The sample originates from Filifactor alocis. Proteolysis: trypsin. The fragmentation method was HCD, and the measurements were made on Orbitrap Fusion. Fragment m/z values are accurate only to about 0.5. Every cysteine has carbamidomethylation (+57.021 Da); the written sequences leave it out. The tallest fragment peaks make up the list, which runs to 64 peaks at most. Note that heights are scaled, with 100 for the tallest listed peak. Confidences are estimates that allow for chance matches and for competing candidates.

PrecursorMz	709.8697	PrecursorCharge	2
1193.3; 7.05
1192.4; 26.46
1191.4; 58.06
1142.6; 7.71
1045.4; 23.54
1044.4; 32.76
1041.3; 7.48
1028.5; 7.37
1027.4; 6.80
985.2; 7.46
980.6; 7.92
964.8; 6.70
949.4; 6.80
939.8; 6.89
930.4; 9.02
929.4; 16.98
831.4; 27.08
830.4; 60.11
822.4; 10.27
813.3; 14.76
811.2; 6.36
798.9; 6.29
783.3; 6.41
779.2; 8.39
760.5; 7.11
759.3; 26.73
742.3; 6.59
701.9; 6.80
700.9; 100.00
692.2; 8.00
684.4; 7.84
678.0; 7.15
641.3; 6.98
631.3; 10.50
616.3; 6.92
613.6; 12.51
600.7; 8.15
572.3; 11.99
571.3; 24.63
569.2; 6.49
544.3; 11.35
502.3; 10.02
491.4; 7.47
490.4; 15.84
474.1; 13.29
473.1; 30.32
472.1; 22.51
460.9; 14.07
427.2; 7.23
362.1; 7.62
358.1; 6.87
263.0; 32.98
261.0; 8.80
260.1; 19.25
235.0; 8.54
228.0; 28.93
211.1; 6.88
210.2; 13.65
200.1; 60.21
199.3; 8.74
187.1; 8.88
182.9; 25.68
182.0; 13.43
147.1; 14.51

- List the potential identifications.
    QVFDVAQEQNIK (prob. 99%)

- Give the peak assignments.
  [(147.1, "y1"), (260.1, "y2"), (502.3, "y4"), (631.3, "y5"), (759.3, "y6"), (830.4, "y7"), (929.4, "y8"), (1044.4, "y9"), (1191.4, "y10"), (228.0, "b2"), (742.3, "y6-17"), (813.3, "y7-17"), (210.2, "b2-18"), (358.1, "b3-17"), (472.1, "b4-18"), (473.1, "b4-17"), (571.3, "b5-18"), (1028.5, "b9-17"), (200.1, "a2"), (700.9, "precursor-18^2"), (474.1, "b4-17+i"), (760.5, "y6+i"), (831.4, "y7+i"), (930.4, "y8+i"), (1192.4, "y10+i")]

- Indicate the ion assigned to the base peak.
  Ion: precursor-18^2. m/z: 700.9. Corresponds to the whole peptide after loss of water.

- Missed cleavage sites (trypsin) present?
  No site was missed.

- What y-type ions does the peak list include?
  y1, y2, y4, y5, y6, y7, y8, y9 and y10.

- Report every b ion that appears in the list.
  b2.